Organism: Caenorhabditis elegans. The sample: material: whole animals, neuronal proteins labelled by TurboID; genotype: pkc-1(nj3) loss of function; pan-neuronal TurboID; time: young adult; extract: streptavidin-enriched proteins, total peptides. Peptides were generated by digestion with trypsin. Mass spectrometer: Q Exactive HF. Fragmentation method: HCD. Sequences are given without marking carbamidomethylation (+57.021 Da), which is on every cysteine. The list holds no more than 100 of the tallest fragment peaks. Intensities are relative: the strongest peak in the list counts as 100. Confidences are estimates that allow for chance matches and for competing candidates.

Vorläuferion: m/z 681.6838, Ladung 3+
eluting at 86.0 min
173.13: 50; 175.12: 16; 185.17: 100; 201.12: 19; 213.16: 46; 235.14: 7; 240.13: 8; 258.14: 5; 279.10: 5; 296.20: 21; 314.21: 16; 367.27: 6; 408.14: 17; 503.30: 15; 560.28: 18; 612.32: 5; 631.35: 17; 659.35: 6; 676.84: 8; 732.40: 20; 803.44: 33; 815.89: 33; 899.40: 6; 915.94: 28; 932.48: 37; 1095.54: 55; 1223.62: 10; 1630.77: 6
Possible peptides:
1. LVTVYDEKYEATQSQIR: 0.99
Molecular formula: C90H143N23O31
Precursor error: -1.2 ppm
Intensity explained: 92%
Backbone bonds with an ion: 12 of 16
Source protein: Large ribosomal subunit protein uL4 (rpl-4, O02056)
Protein positions: 6-22
Taxon: Caenorhabditis elegans
Neutral mass: 2042.030 Da
Cleavage: one end was not made by the enzyme
Order not shown by the fragments: L1-V2, Y5-D6, S14-I16
Annotation:
a(2)	185.17
y(9)	1095.54
int. VT-CO	173.13
b(2)	213.16
y(8)	932.48
y(7)	803.44
y(13)^2	815.89
y(15)^2	915.94
b(3)-H2O	296.20
y(6)	732.40
int. VT	201.12
y(5)	631.35
int. YDE	408.14
b(3)	314.21
y(1)	175.12
y(4)	503.30
int. EK-H2O	240.13
y(11)^2	676.84
y(13)	1630.77
y(10)^2	612.32
int. YD	279.10
int. EK	258.14